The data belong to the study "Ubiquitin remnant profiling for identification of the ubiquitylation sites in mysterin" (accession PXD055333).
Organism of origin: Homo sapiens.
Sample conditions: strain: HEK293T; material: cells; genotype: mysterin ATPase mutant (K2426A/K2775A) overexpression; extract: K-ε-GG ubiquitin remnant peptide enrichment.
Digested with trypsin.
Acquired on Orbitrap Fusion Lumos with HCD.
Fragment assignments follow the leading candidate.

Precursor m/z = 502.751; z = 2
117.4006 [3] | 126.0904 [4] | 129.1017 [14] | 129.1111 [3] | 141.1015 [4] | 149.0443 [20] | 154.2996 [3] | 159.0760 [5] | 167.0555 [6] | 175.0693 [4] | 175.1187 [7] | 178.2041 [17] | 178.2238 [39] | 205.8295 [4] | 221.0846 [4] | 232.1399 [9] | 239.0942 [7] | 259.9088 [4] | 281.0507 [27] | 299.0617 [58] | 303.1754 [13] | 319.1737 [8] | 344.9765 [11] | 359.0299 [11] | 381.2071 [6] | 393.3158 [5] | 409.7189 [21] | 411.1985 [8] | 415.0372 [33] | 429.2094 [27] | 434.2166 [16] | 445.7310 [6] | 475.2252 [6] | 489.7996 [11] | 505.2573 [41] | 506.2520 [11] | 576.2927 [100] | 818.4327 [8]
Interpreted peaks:
175.12	y1 +R
232.14	y2 +G
303.18	y3 +A
434.22	y4 +M
505.26	y5 +A
576.29	y6 +A
818.43	y7 +K(+114.04)
409.72	y7++
429.21	b3 +DAK(+114.04)
411.20	b3-H2O
159.08	a2
Peptide: DAK(+114.04)AAMAGR
Match probability: 99%
Close rivals: none
Modified residues: a diglycine remnant of ubiquitin on K3
Intensity explained: 44%
Bond coverage: 7 of 8
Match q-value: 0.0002
Protein match: L-aminoadipate-semialdehyde dehydrogenase-phosphopantetheinyl transferase (AASDHPPT, Q9NRN7)
Protein's organism: Homo sapiens
Precursor neutral mass: 1003.487 Da